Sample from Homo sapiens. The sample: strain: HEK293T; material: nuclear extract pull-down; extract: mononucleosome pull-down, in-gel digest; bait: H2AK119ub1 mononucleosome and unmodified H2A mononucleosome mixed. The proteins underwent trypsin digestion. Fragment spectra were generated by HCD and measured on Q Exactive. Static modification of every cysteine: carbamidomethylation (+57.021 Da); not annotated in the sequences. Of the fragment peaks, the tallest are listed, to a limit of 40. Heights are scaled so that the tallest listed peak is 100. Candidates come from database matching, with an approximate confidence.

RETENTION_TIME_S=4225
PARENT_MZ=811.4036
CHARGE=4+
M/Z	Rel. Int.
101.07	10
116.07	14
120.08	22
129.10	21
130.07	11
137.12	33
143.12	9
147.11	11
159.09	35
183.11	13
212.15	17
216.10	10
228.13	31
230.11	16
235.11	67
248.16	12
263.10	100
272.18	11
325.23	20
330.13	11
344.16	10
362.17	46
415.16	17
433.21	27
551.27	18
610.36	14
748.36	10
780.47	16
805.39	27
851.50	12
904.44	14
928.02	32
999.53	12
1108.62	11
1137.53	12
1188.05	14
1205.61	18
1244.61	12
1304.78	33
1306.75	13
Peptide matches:
1) INTQWLLTSGTTEANAWKSTLVGHDTFTK, carrying a sodium ion in place of a proton (+21.982 Da) at an undetermined site 40%
Peak identities: imm. Q (101.07), y2-17^2 (116.07), imm. F (120.08), y1-18 (129.10), y1 (147.11), imm. W (159.09), b2 (228.13), y2 (248.16), y6 (748.36), y7 (805.39), y8 (904.44), y9-18 (999.53), y11 (1205.61)